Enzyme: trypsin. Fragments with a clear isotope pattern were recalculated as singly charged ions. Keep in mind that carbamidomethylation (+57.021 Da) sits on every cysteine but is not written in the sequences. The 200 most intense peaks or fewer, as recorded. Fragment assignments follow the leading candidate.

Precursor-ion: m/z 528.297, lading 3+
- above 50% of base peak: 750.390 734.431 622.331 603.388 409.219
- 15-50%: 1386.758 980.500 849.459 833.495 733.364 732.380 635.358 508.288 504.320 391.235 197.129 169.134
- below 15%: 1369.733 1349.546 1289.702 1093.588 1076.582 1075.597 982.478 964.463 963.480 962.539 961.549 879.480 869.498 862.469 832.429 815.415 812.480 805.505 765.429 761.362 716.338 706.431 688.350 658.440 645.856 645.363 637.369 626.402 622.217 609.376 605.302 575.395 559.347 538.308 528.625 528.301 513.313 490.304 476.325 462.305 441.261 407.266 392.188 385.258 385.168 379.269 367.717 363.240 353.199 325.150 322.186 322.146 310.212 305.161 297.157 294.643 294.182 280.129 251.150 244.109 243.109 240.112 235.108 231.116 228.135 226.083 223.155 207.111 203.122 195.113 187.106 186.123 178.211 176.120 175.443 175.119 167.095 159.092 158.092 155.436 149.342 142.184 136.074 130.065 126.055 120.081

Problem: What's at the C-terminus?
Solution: Arginine (R)

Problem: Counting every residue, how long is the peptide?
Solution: 14 residues in total.

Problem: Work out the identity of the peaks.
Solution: F immonium = 120.081, y1-NH3 = 158.092, a2 = 169.134, y1 = 175.119, y1 13C = 176.120, int. VS = 187.106, int. PP = 195.113, b2 = 197.129, int. MV-CO = 203.122, int. SF-CO = 207.111, int. VQ = 228.135, int. MV = 231.116, int. SF = 235.108, int. QN = 243.109, b3 = 294.182, y2-NH3 = 305.161, int. PVI = 310.212, y2 = 322.186, a4 = 363.240, b4 = 391.235, int. PPVI = 407.266, y3 = 409.219, a5 = 462.305, b5 = 490.304, int. PPPVI = 504.320, y4 = 508.288, prec³⁺ = 528.301, int. PPVIM = 538.308, a6 = 575.395, b6 = 603.388, y5-NH3 = 605.302, y5 = 622.331, int. PPPVIM = 635.358, a7 = 706.431, y6-H2O = 732.380, y6-NH3 = 733.364, b7 = 734.431, y6 = 750.390, a8 = 805.505, y7-NH3 = 832.429, b8 = 833.495, y7 = 849.459, b9 = 961.549, y8-NH3 = 963.480, y8 = 980.500, b10 = 1075.597, y9 = 1093.588, y11 = 1289.702, y12-NH3 = 1369.733, y12 = 1386.758

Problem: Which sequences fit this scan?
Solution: VPPPVIMVQNVSFR
Probability correct: 95%
Other possibilities: none

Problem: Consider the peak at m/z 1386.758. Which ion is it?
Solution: Ion: y12. m/z: 1386.758. Corresponds to the last 12 residues (PPVIMVQNVSFR), charge 1+.